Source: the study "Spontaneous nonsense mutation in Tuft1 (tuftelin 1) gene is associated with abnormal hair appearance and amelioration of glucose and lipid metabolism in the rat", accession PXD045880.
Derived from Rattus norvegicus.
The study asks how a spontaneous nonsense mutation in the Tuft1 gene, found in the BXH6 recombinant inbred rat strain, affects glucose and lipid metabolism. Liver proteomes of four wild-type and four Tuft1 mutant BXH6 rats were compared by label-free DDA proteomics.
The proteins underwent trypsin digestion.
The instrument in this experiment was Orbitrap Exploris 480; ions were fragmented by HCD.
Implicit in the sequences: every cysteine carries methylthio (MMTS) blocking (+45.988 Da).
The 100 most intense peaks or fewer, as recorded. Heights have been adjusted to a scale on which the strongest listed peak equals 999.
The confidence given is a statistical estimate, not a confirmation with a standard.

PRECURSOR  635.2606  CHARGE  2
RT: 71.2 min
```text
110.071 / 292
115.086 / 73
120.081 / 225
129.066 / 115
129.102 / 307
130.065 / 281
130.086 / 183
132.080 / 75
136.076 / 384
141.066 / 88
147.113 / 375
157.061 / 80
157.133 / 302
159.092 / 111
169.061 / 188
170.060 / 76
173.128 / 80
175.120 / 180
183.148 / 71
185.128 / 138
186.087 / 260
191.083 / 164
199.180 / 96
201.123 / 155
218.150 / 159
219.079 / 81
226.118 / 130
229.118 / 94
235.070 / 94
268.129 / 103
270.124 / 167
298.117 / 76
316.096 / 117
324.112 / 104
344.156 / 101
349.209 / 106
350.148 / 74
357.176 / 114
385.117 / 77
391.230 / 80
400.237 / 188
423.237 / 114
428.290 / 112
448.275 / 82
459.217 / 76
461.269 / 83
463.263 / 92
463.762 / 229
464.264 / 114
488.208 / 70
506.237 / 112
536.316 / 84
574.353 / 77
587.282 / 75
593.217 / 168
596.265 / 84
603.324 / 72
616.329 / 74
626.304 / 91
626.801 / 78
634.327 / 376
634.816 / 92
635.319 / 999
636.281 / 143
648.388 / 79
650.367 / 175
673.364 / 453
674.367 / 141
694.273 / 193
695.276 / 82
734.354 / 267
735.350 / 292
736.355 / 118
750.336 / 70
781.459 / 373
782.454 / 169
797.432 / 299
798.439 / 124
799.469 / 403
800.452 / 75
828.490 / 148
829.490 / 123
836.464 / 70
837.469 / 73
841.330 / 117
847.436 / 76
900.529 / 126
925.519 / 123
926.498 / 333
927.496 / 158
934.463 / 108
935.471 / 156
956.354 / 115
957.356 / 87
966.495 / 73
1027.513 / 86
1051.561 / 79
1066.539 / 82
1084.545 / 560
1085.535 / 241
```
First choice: ALEDFTGPDCR
Match confidence: 90%
Modifications: only the fixed ones; Formula: C52H80N14O19S2; Calculated monoisotopic mass: 1268.5166 Da; Mass error: -7.8 ppm; Explained intensity: 11%; Precursor neutral mass: 1268.507 Da; Residues whose order the peaks leave open: A1-L2, G7-D9
Fragment matches:
* 120.081 = F immonium
* 157.133 = a2
* 175.120 = y1
* 185.128 = b2
* 324.112 = y2
* 593.217 = y5
* 694.273 = y6
* 695.276 = y6 iso1
* 841.330 = y7
* 956.354 = y8
* 957.356 = y8 iso1